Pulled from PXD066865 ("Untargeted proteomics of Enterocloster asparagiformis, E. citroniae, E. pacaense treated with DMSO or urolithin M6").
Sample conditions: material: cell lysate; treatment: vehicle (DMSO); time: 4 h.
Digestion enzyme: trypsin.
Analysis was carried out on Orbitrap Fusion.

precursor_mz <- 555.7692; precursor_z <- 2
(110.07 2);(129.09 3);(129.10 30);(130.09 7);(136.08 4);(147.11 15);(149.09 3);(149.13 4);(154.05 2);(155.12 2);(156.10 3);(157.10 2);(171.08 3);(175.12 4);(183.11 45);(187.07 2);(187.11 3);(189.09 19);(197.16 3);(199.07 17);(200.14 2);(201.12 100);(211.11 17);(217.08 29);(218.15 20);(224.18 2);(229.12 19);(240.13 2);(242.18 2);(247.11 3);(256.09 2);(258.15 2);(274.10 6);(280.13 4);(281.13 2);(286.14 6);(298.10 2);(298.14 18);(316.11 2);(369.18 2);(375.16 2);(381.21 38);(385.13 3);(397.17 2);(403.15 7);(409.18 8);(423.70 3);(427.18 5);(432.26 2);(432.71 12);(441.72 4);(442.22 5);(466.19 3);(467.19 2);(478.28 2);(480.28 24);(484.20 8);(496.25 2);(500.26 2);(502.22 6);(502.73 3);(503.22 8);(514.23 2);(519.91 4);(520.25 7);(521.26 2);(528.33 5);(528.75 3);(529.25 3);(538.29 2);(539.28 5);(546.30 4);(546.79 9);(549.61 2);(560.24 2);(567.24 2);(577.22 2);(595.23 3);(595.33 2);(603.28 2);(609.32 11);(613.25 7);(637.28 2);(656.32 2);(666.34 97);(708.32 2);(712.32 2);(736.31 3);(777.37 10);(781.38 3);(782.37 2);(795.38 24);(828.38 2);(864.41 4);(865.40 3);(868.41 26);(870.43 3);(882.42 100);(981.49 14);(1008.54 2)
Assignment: EVSEGEVYAK
Confidence: high
Competing matches: none close
Mods: none | Elemental formula: C48H75N11O19 | Cleavages seen: 9 of 9 | Source protein: peptidylprolyl isomerase (tig, C0DAE6) | Precursor neutral mass: 1109.524 Da | Residues whose order the peaks leave open: none
Peak annotations: y1 = 147.11; y2 = 218.15; y3 = 381.21; y4 = 480.28; y5 = 609.32; y6 = 666.34; y7 = 795.38; y8 = 882.42; y8++ = 441.72; y9 = 981.49; b2 = 229.12; b5 = 502.22; y1-H2O = 129.10; y1-NH3 = 130.09; y2-H2O = 200.14; y7-H2O = 777.37; y8-H2O = 864.41; y8-NH3 = 865.40; y8-H2O++ = 432.71; b2-H2O = 211.11; b3-H2O = 298.14; b4-H2O = 427.18; b5-H2O = 484.20; b6-H2O = 613.25; b7-H2O = 712.32; a2 = 201.12; internal EG = 187.07; internal VS = 187.11; internal SE-CO = 189.09; internal SE-H2O = 199.07; internal SE = 217.08; internal SEG-H2O = 256.09; internal SEG = 274.10; internal GEV = 286.14; internal EGE-H2O = 298.10; internal EGE = 316.11; internal SEGE = 403.15; Y immonium = 136.08